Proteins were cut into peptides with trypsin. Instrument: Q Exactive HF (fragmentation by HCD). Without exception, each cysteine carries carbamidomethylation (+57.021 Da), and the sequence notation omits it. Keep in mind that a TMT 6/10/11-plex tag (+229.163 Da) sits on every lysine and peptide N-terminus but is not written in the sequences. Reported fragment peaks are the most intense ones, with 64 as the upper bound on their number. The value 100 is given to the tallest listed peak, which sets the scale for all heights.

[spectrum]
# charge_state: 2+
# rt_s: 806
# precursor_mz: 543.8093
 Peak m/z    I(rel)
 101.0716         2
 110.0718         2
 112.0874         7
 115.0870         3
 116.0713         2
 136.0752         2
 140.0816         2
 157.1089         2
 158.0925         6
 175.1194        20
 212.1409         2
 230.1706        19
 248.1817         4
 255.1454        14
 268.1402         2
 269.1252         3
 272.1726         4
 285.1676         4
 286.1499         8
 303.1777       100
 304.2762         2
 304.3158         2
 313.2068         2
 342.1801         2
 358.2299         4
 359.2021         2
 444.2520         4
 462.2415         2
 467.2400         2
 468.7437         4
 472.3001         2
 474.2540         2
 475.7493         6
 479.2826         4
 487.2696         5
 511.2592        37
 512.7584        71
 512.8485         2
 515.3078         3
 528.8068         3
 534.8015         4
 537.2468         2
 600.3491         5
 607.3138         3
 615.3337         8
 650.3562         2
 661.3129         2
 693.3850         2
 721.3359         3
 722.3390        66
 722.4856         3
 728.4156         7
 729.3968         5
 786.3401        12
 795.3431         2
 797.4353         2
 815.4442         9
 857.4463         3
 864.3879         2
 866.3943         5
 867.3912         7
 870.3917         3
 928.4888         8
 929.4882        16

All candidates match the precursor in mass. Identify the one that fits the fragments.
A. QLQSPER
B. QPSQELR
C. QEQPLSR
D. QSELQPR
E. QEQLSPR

The answer is E.

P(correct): 0.98
Identified fragments: immonium Q at 101.0716, immonium R-NH3 at 112.0874, y1-H2O at 157.1089, y1-NH3 at 158.0925, y1 at 175.1194, whole tag at 230.1706, y2-NH3 at 255.1454, y2 at 272.1726, y3-NH3 at 342.1801, b1 at 358.2299, y3 at 359.2021, b2 at 487.2696, precursor-H2O++ at 534.8015, y5 at 600.3491, b3 at 615.3337, b4 at 728.4156, y6 at 729.3968, b5-H2O at 797.4353, b5 at 815.4442